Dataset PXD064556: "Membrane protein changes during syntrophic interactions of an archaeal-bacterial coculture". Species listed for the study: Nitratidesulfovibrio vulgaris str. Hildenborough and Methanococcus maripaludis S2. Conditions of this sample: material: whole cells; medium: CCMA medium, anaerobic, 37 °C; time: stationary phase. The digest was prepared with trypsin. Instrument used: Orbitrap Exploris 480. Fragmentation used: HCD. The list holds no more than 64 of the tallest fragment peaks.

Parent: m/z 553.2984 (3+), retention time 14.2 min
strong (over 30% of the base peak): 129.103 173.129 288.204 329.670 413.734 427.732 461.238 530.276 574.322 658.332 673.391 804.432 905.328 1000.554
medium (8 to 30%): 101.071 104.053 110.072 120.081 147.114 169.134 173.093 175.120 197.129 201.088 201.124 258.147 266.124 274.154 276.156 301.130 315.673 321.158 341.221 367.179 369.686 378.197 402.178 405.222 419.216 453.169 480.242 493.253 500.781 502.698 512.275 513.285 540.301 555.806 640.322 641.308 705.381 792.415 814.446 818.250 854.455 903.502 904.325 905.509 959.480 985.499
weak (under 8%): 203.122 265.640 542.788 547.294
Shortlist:
* KTYHQPVMVIGQEK: 99%
Modifications: none; Monoisotopic mass: 1656.8658 Da; Error: +4.6 ppm; Backbone bonds with an ion: 9 of 13; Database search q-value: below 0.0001; Precursor neutral mass: 1656.873 Da; Stretches of unproven order: K1-H4, G11-Q12
What each peak is:
804.432	y7
574.322	y5
461.238	y4
673.391	y6
129.103	y1-H2O
658.332	b5
427.732	b7^2
1000.554	y9
530.276	b4
329.670	b5^2
169.134	internal-PV-CO
378.197	b6^2
101.071	imm(Q)
641.308	b5-NH3
110.072	imm(H)
493.253	b8^2
419.216	b7-NH3^2
197.129	internal-PV
147.114	y1
321.158	b5-NH3^2
903.502	y8
854.455	b7
555.806	y10-H2O^2
258.147	y2-H2O
985.499	b8
500.781	y9^2
266.124	internal-HQ
104.053	imm(M)
402.178	internal-TYH
301.130	internal-YH
276.156	y2
640.322	b5-H2O
369.686	b6-NH3^2
542.788	b9^2
265.640	b4^2
547.294	parent-H2O^3